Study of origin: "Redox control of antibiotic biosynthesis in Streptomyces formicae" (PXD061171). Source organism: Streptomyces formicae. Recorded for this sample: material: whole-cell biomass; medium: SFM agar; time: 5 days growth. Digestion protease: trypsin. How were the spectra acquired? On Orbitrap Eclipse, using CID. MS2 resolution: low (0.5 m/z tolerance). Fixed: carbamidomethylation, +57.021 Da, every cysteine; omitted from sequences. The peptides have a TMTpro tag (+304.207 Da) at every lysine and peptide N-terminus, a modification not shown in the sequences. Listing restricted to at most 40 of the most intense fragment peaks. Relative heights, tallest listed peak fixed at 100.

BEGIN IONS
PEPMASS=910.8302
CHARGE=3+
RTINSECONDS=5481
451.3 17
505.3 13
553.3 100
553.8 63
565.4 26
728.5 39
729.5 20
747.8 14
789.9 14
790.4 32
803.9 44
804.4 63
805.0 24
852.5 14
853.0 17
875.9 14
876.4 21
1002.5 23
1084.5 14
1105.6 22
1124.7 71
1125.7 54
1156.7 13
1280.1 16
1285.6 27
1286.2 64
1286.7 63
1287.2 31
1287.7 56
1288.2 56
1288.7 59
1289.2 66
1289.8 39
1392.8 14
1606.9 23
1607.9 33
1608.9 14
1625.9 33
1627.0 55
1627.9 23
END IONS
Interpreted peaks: 451.3: y1+, 565.4: y2+, 728.5: y3+, 1124.7: y6+, 1625.9: y11+, 505.3: b2+, 1105.6: b7+, 553.3: b7++, 747.8: b11++, 1606.9: b12+, 803.9: b12++, 852.5: b13++, 1002.5: b15++, 729.5: y3+ M+1, 1125.7: y6+ M+1
Matches: {"AEESLRDSFPGIPLWYNK": "90%"}
Elemental formula: C114[13C]14H194N26[15N]4O35
Bond coverage: 8 of 17
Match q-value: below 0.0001
Neutral mass: 2729.469 Da
Residues whose order the peaks leave open: A1-E2, E3-D7, S8-G11, L14-W15